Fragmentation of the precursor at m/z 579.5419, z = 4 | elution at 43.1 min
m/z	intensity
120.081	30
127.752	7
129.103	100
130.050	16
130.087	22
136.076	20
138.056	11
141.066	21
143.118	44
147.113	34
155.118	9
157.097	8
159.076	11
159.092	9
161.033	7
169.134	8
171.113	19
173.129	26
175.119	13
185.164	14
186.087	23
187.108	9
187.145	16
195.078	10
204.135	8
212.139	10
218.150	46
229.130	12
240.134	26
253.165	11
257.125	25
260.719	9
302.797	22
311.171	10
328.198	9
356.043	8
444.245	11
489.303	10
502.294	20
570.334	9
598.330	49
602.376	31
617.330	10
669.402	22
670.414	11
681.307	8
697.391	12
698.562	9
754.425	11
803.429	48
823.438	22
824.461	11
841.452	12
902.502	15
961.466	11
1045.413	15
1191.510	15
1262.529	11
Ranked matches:
#1 LRSPSGVGSIVADDDEDRLDAK: 0.90
Chemical formula: C95H159N29O38
Calculated mass: 2314.1401 Da
Intensity explained: 37%
Bonds covered: 10 of 21
Residues whose order the peaks leave open: L1-G6, D15-D20
Annotation: [(129.103, "y1-H2O"), (130.087, "y1-NH3"), (147.113, "y1"), (218.150, "y2"), (253.165, "b2-NH3"), (570.334, "a6"), (598.330, "b6"), (669.402, "a7"), (681.307, "y12^2"), (697.391, "b7"), (754.425, "b8"), (823.438, "b9-H2O"), (841.452, "b9"), (961.466, "y8"), (1191.510, "y10"), (1262.529, "y11")]
Likely co-fragmented peptide: GGAAVSVDVEVR, charge 2, m/z 579.81; its peaks: y1 175.119, b3 186.087, b4 257.125, y4 502.294, y7 803.429

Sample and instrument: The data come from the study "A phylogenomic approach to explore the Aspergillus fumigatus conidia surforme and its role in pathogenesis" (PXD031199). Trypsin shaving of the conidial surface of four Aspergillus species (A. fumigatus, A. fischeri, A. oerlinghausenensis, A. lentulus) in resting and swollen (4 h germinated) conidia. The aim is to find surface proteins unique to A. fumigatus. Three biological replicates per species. Sample details: material: conidial surface peptides (trypsin shaving); medium: potato dextrose agar. enzyme=trypsin. Instrument = Q Exactive HF.